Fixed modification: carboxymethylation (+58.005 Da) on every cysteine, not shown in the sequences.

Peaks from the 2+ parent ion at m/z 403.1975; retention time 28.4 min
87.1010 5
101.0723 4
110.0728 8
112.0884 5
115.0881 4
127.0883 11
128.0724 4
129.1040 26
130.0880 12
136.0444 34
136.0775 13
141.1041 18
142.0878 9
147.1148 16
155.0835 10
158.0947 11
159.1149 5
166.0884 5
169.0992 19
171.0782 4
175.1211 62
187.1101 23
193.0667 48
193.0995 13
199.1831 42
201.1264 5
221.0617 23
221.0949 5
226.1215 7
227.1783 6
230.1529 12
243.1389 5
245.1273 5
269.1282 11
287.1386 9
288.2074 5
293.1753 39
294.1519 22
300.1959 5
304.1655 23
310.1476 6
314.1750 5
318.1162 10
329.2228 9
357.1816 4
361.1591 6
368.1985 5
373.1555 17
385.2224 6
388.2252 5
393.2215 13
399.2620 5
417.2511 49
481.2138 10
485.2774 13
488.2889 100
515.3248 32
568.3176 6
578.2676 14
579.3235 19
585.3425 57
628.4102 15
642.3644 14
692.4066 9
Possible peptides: {"M(diox)GPAIER": "probable, 85%"}
Elemental formula: C32H56N10O12S; Monoisotopic mass: 804.3800 Da; Error: +0.6 ppm; Share of listed intensity explained: 55%; Cleavages seen: 6 of 6; Residues whose order the peaks leave open: none
Fragment matches: y1 = 175.1211 | y2 = 304.1655 | y3 = 417.2511 | y4 = 488.2889 | y5 = 585.3425 | y5++ = 293.1753 | y6 = 642.3644 | b2 = 221.0617 | b3 = 318.1162 | y1-NH3 = 158.0947 | y2-NH3 = 287.1386 | y5-NH3 = 568.3176 | a1 = 136.0444 | a2 = 193.0667 | internal-GP-CO = 127.0883 | internal-PA-CO = 141.1041 | internal-GP = 155.0835 | internal-PA = 169.0992 | internal-GPA = 226.1215 | internal-IE = 243.1389 | internal-AIE = 314.1750 | imm(R-NH3) = 112.0884

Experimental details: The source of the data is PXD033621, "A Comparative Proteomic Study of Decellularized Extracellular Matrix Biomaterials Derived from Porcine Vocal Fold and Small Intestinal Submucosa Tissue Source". Biological source: Sus scrofa. Conditions of this sample: material: small intestinal submucosa; treatment: decellularized (commercial). Enzyme used for proteolysis: trypsin. The experiment used Orbitrap Fusion as its mass spectrometer.